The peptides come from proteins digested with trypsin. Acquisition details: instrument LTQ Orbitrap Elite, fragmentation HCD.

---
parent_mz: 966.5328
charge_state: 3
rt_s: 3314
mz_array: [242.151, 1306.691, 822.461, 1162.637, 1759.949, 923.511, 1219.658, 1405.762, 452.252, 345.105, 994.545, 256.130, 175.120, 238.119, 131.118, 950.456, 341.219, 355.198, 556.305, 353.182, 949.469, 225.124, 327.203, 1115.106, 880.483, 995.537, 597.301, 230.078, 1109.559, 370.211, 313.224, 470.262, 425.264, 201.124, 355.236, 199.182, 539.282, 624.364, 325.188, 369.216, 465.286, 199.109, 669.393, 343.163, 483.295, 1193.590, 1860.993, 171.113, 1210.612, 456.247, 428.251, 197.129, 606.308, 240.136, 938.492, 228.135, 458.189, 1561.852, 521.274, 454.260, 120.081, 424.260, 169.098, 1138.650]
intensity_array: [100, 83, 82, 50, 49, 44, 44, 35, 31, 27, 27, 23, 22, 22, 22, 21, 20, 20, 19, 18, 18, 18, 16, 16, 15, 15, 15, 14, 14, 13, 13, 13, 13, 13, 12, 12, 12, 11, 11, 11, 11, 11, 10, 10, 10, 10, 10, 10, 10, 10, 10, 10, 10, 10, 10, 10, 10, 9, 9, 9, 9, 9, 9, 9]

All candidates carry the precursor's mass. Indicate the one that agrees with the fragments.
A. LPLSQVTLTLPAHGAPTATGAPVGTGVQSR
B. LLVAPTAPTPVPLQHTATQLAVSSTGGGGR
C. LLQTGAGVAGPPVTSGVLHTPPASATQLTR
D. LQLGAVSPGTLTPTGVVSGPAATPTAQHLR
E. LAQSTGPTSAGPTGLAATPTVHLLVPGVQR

The answer is LQLGAVSPGTLTPTGVVSGPAATPTAQHLR, option D. Match counts for b and y ions: 1 for A, 1 for B, 2 for C, 20 for D and 1 for E.

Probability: 99%
Labelled peaks:
ion	m/z
int(PA)	169.098
int(LG)	171.113
y1	175.120
int(TP)	199.109
b2-NH3	225.124
int(GAV)	228.135
int(PGT-H2O)	238.119
int(PAA)	240.136
b2	242.151
int(PGT)	256.130
int(LGAV)	341.219
int(SPGT)	343.163
int(AVSP)	355.198
b3	355.236
int(PGTL)	369.216
int(QLGA)	370.211
y3	425.264
b5-H2O	465.286
int(PGTLT)	470.262
b5	483.295
int(PAATPT)	539.282
y5	624.364
b7	669.393
y7	822.461
y18++	880.483
y8	923.511
y9	994.545
y23++	1115.106
b12	1138.650
y11	1162.637
y12	1219.658
y13	1306.691
y14	1405.762
y16	1561.852
y18	1759.949
y19	1860.993